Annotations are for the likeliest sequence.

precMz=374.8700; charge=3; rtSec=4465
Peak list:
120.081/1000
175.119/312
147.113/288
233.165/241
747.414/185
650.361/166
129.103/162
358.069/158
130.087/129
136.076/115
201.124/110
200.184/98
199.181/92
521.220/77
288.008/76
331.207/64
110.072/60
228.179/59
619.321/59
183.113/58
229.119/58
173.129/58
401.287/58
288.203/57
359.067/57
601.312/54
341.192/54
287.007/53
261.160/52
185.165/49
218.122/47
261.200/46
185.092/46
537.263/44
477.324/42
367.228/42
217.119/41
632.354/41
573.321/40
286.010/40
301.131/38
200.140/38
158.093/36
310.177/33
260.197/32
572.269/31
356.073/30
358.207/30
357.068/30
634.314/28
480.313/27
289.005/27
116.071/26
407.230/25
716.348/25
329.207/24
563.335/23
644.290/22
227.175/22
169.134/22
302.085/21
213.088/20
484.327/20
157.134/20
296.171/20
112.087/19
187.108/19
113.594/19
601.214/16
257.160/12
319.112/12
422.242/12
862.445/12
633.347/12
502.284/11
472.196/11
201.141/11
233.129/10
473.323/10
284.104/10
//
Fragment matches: 147.113 -> y1+ | 310.177 -> y2+ | 407.230 -> y3+ | 563.335 -> y4+ | 650.361 -> y5+ | 747.414 -> y6+ | 862.445 -> y7+ | 261.160 -> b2+ | 129.103 -> y1-H2O+ | 130.087 -> y1-NH3+ | 632.354 -> y5-H2O+ | 233.165 -> a2+ | 185.092 -> PS internal | 201.124 -> LD-CO internal | 213.088 -> DP internal | 229.119 -> LD internal | 341.192 -> PSR internal | 601.312 -> PSRPY internal | 112.087 -> R-NH3 immonium | 120.081 -> F immonium | 136.076 -> Y immonium
Sequence: FLDPSRPYK
Reliability: 99%
Close rivals: nothing close
Modifications: none
Formula: C53H79N13O14
Monoisotopic mass: 1121.5869 Da
Precursor error: +1.1 ppm
Cleavages seen: 7 of 8
Residues whose order the peaks leave open: F1-L2

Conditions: Organism(s): Homo sapiens. Sample conditions: strain: HEK293T; material: cells; method: Q Exactive, data-dependent MS/MS. The proteins were cleaved with trypsin. Fragmentation method: HCD.